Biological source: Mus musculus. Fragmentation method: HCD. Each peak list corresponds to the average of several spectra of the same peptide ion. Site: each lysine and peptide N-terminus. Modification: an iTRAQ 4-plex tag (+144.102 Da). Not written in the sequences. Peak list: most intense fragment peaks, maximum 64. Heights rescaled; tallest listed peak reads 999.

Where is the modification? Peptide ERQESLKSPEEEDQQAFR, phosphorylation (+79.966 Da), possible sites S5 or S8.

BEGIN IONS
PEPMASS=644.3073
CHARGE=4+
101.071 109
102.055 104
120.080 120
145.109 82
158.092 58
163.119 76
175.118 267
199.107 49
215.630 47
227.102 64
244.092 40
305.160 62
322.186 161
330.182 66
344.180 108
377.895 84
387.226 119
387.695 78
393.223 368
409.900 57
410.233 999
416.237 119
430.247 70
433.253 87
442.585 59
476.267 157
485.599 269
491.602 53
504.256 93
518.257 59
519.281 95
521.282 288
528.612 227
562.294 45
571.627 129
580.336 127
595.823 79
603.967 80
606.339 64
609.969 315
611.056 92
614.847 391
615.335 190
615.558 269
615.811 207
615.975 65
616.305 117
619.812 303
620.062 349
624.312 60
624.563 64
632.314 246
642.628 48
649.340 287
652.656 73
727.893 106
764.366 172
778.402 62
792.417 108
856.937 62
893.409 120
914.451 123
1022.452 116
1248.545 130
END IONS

b7+++ at 387.226, b5++ at 387.695 and b7++ at 580.336: consistent with S8, not with S5. The site is S8: ERQESLKS(ph)PEEEDQQAFR.

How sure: high, 99%
Assigned peaks: imm(Q) = 101.071, imm(E) = 102.055, imm(F) = 120.080, tag ion = 145.109, y1-NH3+ = 158.092, y1+ = 175.118, PE-CO internal = 199.107, b2++ = 215.630, PE internal = 227.102, DQ internal = 244.092, y2-NH3+ = 305.160, y2+ = 322.186, b4++ = 344.180, b7+++ = 387.226, b5++ = 387.695, y3+ = 393.223, b2+ = 430.247, y4-NH3+ = 504.256, b10+++ = 518.257, y4+ = 521.282, b7++ = 580.336, b8-H3PO4++ = 614.847, precursor-H3PO4++++ = 619.812, precursor-H3PO4++++ 13C = 620.062, y5-NH3+ = 632.314, b13+++ = 642.628, y5+ = 649.340, b10-H3PO4++ = 727.893, y6+ = 764.366, b11-H3PO4++ = 792.417, b12-H3PO4++ = 856.937, y7+ = 893.409, b13-H3PO4++ = 914.451, y8+ = 1022.452, y10+ = 1248.545